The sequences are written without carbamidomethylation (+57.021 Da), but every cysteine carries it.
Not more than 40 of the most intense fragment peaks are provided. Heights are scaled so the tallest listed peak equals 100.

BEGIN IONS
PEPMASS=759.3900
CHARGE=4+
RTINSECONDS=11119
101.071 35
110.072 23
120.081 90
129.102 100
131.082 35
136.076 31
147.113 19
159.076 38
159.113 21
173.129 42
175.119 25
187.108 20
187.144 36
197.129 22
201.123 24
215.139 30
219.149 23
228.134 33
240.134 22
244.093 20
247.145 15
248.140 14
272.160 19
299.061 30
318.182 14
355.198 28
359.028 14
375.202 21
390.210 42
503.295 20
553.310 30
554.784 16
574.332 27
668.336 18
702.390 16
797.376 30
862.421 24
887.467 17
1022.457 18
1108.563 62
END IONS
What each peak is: y1 +K at 147.11, y4 +SYR at 553.31, y5 +D at 668.34, y6 +E at 797.38, y9 +PTI at 1108.56, y9++ at 554.78, b2 +SA at 159.08, b3 +L at 272.16, y1-H2O at 129.10, b4-H2O at 355.20, a2 at 131.08, internal GIF at 318.18, internal FVQ at 375.20, immonium Q at 101.07, immonium F at 120.08, immonium Y at 136.08
Leading candidate: SALTVQ(deam)FVQGIFVEKYDPTIEDSYRK
How sure: 40%
Alternatives: SALTVQFVQ(deam)GIFVEKYDPTIEDSYRK (40%); SALTVQFVQGIFVEKYDPTIEDSYRK picked at isotope +1 (5%)

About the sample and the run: Sample species: Homo sapiens. Conditions of this sample: material: peripheral blood mononuclear cells; treatment: inflammatory stimulation; extract: nuclear proteins; method: Q Exactive LC-MS/MS. The proteins had been digested by trypsin. Tandem mass spectra were obtained by HCD.